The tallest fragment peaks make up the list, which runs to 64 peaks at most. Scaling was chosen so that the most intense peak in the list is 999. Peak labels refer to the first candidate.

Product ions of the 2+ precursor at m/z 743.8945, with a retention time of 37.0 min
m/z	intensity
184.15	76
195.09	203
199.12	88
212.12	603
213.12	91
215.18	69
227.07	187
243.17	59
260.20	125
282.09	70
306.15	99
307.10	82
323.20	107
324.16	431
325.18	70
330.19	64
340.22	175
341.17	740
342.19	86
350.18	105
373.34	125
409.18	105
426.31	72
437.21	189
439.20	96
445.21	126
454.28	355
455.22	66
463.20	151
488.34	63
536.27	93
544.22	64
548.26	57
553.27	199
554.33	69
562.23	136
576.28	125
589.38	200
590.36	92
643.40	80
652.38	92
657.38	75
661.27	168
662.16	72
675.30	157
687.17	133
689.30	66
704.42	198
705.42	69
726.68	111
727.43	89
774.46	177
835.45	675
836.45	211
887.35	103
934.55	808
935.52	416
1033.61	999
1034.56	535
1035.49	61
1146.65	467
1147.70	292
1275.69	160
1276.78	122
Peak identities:
ion	m/z
y2 +IK	260.20
y3 +I	373.34
y4 +D	488.34
y5 +T	589.38
y6 +D	704.42
y7 +M	835.45
y8 +V	934.55
y9 +V	1033.61
y10 +I	1146.65
y11 +E	1275.69
y12++ +P	687.17
b2 +NP	212.12
b3 +E	341.17
b4 +I	454.28
b5 +V	553.27
b6 +V	652.38
y2-NH3	243.17
b2-NH3	195.09
b3-H2O	323.20
b3-NH3	324.16
b4-NH3	437.21
b5-NH3	536.27
a2	184.15
a4	426.31
b4 iso1	455.22
b5 iso1	554.33
y5 iso1	590.36
y6 iso1	705.42
y7 iso1	836.45
y8 iso1	935.52
y9 iso1	1034.56
y10 iso1	1147.70
y11 iso1	1276.78
Proposed sequence: NPEIVVMDTDIIK
Probability correct: 99%
Calculated monoisotopic mass: 1485.7749 Da
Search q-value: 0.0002
Observed mass: 1485.774 Da

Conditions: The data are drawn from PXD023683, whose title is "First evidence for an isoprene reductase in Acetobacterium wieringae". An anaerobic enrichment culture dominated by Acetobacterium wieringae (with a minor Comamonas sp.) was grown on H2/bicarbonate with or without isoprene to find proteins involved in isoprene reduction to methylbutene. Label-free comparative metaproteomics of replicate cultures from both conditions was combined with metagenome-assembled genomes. Sample conditions: organism: enrichment culture (Acetobacterium wieringae and Comamonas sp.); material: cells; medium: H2/bicarbonate minimal medium; treatment: no isoprene; time: 10 days. The digestion used trypsin. Spectra were recorded on Orbitrap Fusion Lumos using HCD fragmentation. Fragments were measured at unit resolution, so match them within 0.5 m/z.